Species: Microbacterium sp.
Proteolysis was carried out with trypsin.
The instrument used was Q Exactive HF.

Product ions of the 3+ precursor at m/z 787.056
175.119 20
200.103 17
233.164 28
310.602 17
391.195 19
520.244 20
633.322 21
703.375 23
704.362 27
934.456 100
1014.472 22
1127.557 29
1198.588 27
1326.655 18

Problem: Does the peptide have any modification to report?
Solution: Yes. Mods: deamidation on Q19.

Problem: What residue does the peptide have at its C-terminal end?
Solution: Arginine [R].

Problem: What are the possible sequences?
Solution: {"FIDSWHDLLAQVTEALESQ(deam)R": "high"}

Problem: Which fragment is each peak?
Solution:
175.12 y1
200.10 internal AQ
233.16 a2
391.20 y3
520.24 y4
633.32 y5
704.36 y6
934.46 y8
1014.47 b8
1127.56 b9
1198.59 b10
1326.66 b11

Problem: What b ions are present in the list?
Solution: b8, b9, b10 and b11.

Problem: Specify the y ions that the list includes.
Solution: y1, y3, y4, y5, y6 and y8.

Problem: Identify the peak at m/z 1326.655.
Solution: At m/z 1326.655 the ion is b11, which denotes the first 11 residues (FIDSWHDLLAQ), charge 1+.

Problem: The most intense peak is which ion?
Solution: m/z 934.456 represents y8, namely the last 8 residues (TEALESQR), charge 1+.